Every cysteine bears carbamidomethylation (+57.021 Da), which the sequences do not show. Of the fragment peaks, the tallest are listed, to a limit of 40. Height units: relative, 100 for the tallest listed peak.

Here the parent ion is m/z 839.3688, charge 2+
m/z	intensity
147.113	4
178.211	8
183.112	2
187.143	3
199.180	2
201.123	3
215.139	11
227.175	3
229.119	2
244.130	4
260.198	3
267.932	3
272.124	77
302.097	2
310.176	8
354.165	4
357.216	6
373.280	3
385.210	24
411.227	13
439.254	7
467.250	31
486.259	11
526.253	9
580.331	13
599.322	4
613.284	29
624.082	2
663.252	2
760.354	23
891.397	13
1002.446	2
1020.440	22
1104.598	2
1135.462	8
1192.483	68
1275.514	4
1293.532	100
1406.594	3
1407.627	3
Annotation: y1 (147.113) | internal IT-28 (187.143) | internal II-28 (199.180) | internal IT (215.139) | internal II (227.175) | a2 (244.130) | b2 (272.124) | internal GDE (302.097) | y2 (310.176) | a3 (357.216) | b3 (385.210) | y3 (411.227) | b4 (486.259) | y4 (526.253) | y5 (613.284) | y6 (760.354) | y7 (891.397) | y8 (1020.440) | y9 (1135.462) | y10 (1192.483) | y11-18 (1275.514) | y11 (1293.532)
Candidates, best first: {"(carb)-DIITGDEMFSDTYK": "fairly confident"}
Mods: carbamylation on the N-terminus
Explained intensity: 82%
Bonds covered: 12 of 13
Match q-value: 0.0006
Observed mass: 1676.723 Da

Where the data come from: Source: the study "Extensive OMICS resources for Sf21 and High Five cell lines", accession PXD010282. Organisms in this study: Spodoptera frugiperda and Trichoplusia ni. The sample: strain: High Five; material: cells; extract: tryptic peptides, high pH reversed-phase prefractionated; method: MaxQuant Andromeda peak list, HCD FTMS. The proteins were cleaved with trypsin. Processing: isotope clusters collapsed and converted to charge 1; other peaks left as measured.